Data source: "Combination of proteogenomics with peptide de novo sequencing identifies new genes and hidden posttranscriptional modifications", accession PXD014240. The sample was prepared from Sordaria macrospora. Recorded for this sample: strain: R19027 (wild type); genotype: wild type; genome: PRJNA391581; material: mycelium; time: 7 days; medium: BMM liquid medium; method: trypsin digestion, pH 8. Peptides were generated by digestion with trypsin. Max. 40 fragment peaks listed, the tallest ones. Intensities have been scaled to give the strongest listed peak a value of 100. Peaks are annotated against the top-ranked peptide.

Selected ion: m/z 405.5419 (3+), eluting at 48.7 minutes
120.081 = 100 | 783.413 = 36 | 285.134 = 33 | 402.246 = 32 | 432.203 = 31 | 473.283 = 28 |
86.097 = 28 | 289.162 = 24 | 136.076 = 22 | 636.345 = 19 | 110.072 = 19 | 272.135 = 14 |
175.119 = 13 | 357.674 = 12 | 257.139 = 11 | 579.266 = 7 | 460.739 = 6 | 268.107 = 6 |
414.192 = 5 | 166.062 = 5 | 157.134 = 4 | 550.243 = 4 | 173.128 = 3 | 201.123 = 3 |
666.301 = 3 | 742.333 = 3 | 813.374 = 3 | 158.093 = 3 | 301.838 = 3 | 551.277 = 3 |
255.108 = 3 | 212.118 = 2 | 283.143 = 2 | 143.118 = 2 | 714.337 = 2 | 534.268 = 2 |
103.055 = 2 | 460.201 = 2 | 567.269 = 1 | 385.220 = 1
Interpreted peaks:
| m/z | ion |
|---|---|
| 86.097 | immonium L/I |
| 110.072 | immonium H |
| 120.081 | immonium F |
| 136.076 | immonium Y |
| 158.093 | y1-NH3 |
| 175.119 | y1 |
| 257.139 | internal FH-CO |
| 272.135 | y2-NH3 |
| 285.134 | internal FH |
| 289.162 | y2 |
| 385.220 | y3-NH3 |
| 402.246 | y3 |
| 414.192 | b3-H2O |
| 432.203 | b3 |
| 460.739 | y7²⁺ |
| 473.283 | y4 |
| 534.268 | y8²⁺ |
| 551.277 | a4 |
| 579.266 | b4 |
| 636.345 | y5 |
| 714.337 | a5 |
| 742.333 | b5 |
| 783.413 | y6 |
| 813.374 | b6 |
Assignment: FFHFYAINR
Certainty: confident, 99%
Mods: none | Elemental formula: C61H79N15O12 | Precursor mass error: +0.5 ppm | Explained intensity: 89% | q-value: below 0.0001 | Protein match: Glutamine-dependent NAD(+) synthetase (SMACR_08354, A0A8S8ZMQ6) | Organism: Sordaria macrospora | Neutral mass: 1213.604 Da | Order taken from the database: none